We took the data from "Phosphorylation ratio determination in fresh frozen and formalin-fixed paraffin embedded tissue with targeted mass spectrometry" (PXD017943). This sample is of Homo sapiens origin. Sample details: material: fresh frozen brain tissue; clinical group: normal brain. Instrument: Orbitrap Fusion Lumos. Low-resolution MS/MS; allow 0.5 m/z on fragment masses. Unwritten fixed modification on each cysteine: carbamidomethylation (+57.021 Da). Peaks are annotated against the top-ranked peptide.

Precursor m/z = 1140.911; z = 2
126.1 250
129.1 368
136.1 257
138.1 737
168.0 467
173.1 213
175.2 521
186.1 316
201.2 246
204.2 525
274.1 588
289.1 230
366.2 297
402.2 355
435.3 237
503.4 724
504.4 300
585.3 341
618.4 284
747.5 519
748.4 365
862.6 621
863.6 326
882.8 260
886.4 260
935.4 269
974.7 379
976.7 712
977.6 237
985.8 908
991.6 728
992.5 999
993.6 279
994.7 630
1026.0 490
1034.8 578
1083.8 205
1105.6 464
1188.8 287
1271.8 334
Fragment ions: 175.2: y1, 274.1: y2, 402.2: y3, 503.4: y4, 618.4: y5, 747.5: y6, 862.6: y7, 991.6: y8, 366.2: b3-H3PO4, 504.4: y4 13C, 863.6: y7 13C
Suggested sequence: ES(+79.97)S(+79.97)ES(+79.97)TNTTIEDEDTKVR [very low]; else ES(+79.97)S(+79.97)EST(+79.97)NTTIEDEDTKVR [very low]; else ES(+79.97)S(+79.97)ESTNT(+79.97)TIEDEDTKVR [very low]; else ESS(+79.97)ES(+79.97)T(+79.97)NTTIEDEDTKVR [very low]
These differ only in where the modification sits.